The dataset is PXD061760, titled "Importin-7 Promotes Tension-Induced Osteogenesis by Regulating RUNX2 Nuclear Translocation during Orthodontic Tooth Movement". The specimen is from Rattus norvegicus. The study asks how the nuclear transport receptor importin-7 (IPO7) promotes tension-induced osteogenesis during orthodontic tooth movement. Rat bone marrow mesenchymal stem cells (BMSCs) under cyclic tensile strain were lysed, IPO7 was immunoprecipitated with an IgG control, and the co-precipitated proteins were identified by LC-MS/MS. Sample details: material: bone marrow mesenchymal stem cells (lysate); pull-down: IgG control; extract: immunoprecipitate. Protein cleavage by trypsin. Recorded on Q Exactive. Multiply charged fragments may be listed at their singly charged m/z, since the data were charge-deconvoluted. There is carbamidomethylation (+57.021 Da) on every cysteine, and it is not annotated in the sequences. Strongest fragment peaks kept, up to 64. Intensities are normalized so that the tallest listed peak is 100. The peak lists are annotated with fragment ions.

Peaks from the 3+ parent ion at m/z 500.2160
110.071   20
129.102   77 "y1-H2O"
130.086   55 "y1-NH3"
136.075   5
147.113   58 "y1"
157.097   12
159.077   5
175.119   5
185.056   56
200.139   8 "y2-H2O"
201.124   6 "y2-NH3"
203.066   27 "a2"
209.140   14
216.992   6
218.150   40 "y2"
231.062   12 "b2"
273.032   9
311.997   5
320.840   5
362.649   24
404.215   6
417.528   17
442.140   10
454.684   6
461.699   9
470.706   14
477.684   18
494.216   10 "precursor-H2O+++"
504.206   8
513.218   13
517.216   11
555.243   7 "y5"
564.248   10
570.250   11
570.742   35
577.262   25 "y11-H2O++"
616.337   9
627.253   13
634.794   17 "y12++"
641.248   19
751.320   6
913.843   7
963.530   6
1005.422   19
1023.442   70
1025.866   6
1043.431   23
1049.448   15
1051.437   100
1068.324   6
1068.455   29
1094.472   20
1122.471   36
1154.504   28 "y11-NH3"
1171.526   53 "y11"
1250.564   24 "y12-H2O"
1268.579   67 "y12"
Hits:
1. DDPSQSTNVLGEAK, carrying a calcium ion in place of two protons (+37.947 Da) at an undetermined site | 0.40